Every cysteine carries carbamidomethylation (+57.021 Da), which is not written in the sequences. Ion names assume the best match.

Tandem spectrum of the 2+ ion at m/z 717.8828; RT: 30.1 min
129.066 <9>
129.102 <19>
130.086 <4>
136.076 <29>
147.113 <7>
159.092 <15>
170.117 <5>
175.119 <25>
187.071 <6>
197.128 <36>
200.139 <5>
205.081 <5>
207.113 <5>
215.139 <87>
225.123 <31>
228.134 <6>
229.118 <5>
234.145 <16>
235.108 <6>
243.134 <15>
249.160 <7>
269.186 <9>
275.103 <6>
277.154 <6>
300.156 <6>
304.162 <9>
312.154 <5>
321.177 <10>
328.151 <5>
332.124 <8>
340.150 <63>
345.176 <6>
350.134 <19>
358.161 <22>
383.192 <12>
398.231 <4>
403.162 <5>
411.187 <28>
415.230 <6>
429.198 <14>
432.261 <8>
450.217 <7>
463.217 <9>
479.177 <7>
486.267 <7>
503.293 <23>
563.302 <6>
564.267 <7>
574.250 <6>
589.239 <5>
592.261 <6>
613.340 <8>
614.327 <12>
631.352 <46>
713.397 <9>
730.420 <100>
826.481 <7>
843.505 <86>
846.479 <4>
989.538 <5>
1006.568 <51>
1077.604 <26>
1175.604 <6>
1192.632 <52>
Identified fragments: y1 175.119, y2 304.162, y3 432.261, y4 503.293, y5 631.352, y6 730.420, y7 843.505, y8 1006.568, y9 1077.604, y10 1192.632, b2 243.134, b3 358.161, b4 429.198, b5 592.261, y3-17 415.230, y4-17 486.267, y5-18 613.340, y5-17 614.327, y6-17 713.397, y7-17 826.481, y8-17 989.538, y10-17 1175.604, b2-18 225.123, b3-18 340.150, b4-18 411.187, b5-18 574.250, a2 215.139, a5 564.267, int. DA 187.071, int. AK 200.139, int. AY-28 207.113, int. VQ 228.134, int. ID 229.118, int. AY 235.108, int. YI-28 249.160, int. YI 277.154, int. IDA 300.156, int. DAY 350.134, int. IDAY 463.217, imm. Y 136.076
Candidate: EIDAYIVQAKER (prob. 99%)
PTMs: none
Molecular formula: C63H103N17O21
Monoisotopic mass: 1433.7514 Da
Error: -0.3 ppm
Observed mass: 1433.751 Da
Order not fixed by the main ion series: E1-I2

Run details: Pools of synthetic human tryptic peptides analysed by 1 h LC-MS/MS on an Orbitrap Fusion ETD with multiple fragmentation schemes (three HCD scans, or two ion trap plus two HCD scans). Sample conditions: run type: standard. Fragment ions were generated by HCD. These are synthetic peptides, not a digest.